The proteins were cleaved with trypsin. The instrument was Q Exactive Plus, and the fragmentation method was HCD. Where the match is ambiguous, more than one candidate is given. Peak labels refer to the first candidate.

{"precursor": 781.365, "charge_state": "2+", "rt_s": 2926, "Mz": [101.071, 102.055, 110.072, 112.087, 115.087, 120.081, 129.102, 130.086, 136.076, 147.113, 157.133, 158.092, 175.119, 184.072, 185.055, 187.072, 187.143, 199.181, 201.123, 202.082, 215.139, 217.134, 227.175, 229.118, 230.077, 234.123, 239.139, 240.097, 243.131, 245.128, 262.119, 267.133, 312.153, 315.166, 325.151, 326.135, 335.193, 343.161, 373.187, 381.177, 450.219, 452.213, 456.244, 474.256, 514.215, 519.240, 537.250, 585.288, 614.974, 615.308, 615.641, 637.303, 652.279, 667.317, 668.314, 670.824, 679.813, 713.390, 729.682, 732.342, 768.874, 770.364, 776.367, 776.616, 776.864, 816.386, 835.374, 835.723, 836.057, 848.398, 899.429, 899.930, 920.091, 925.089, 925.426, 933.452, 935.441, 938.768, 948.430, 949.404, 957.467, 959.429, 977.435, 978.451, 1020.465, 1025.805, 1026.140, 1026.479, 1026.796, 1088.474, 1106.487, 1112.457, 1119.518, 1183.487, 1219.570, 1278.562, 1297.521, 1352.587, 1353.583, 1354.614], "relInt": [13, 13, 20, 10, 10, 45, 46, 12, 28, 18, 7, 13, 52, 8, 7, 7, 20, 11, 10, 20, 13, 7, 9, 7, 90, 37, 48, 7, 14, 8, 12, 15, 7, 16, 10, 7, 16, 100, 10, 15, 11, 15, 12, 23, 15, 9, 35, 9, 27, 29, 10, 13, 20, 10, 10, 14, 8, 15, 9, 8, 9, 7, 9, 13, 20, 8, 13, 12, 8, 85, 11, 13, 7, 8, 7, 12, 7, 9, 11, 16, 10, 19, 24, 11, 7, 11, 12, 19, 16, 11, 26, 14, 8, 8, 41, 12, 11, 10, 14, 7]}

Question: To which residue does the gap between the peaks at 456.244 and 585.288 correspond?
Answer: A difference of 129.044 is observed; it matches glutamate (E), residue mass 129.043.

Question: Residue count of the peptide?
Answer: A total of 14 residues.

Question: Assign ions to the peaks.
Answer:
343.16: b3
230.08: b2
848.40: y8
129.10: y1-H2O
1219.57: y11
537.25: y5
1106.49: y10
977.44: y9
652.28: y6
202.08: a2
959.43: y9-H2O
147.11: y1
335.19: y3
315.17: a3
514.22: PVDSD internal
102.06: Imm-E
456.24: b4
130.09: y1-NH3
1088.47: y10-H2O
450.22: y4
325.15: b3-H2O
585.29: b5
519.24: y5-H2O
326.14: b3-NH3
312.15: PVD internal

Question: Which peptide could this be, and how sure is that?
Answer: NDILEEPVDSDSTK [very high, 99%]

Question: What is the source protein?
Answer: Zinc finger protein 644 (ZNF644, Q9H582), residues 628 to 641.